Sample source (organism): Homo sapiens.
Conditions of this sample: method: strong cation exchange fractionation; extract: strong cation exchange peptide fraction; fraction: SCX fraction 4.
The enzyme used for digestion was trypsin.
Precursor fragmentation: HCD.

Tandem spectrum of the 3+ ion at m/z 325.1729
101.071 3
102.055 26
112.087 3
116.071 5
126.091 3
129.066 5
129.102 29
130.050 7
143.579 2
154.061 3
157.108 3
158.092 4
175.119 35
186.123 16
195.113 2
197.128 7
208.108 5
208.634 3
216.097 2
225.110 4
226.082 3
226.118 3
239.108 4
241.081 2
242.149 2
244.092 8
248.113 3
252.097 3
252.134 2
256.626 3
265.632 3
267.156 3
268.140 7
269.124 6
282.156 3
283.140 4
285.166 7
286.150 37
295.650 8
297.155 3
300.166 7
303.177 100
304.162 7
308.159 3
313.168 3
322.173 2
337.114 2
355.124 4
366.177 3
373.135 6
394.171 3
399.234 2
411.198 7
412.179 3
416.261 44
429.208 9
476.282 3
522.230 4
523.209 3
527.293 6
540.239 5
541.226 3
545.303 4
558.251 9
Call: GKNEEIQR, 99%
Mods: none; Calculated monoisotopic mass: 972.4989 Da; Intensity explained: 71%; Backbone bonds with an ion: 6 of 7; Protein: Myosin-3 (MYH3, P11055); Protein positions: 1262-1269; Stretches of unproven order: G1-K2
Peak annotations: 303.177 (y2), 416.261 (y3), 286.150 (y2-NH3), 175.119 (y1), 102.055 (imm(E)), 186.123 (b2), 429.208 (b4), 558.251 (b5), 244.092 (internal NE), 411.198 (b4-H2O), 300.166 (b3), 285.166 (y2-H2O), 527.293 (y4-H2O), 373.135 (internal NEE), 540.239 (b5-H2O), 283.140 (b3-NH3), 158.092 (y1-NH3), 545.303 (y4), 355.124 (internal NEE-H2O), 208.634 (y3^2), 157.108 (y1-H2O), 112.087 (imm(R-NH3)), 226.082 (internal NE-H2O), 101.071 (imm(Q)), 412.179 (b4-NH3), 541.226 (b5-NH3), 282.156 (b3-H2O), 216.097 (internal NE-CO), 242.149 (internal IQ), 399.234 (y3-NH3), 143.579 (y2-NH3^2)